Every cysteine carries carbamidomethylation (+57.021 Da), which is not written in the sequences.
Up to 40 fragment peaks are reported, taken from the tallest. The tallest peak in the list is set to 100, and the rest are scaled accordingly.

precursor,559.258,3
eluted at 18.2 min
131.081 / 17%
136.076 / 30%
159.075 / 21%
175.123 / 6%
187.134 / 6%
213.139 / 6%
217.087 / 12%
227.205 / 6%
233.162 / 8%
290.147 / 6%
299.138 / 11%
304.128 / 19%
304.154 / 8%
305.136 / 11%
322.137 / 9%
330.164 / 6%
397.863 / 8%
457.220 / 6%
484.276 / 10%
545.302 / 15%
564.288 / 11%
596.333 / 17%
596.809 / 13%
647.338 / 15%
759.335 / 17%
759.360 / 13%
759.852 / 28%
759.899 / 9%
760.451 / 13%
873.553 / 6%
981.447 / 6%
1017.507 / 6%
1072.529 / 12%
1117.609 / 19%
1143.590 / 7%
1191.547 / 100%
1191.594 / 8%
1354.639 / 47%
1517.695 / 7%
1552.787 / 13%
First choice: GTYYPLTGM[Oxidation]KEEDR
Est. probability: 90%
Formula: C72H110N18O26S; Theoretical neutral mass: 1674.7559 Da; Backbone bonds with an ion: 5 of 13; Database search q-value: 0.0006; Order not fixed by the main ion series: G1-T2, P5-L6, T7-E12, D13-R14
Peak identities:
| m/z | ion |
|---|---|
| 131.08 | a2 |
| 136.08 | immonium Y |
| 159.08 | b2 |
| 290.15 | y2 |
| 304.13 | b3-H2O |
| 322.14 | b3 |
| 759.36 | y12^2+ |
| 981.45 | y8 |
| 1191.55 | y10 |
| 1354.64 | y11 |
| 1517.70 | y12 |

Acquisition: The analysed material came from Opisthorchis viverrini. Recorded for this sample: material: extracellular vesicles pelleting at 15,000 g (microvesicles); extract: EV cargo (luminal) proteins. The proteins were cleaved with trypsin. Acquisition was done on TripleTOF 6600.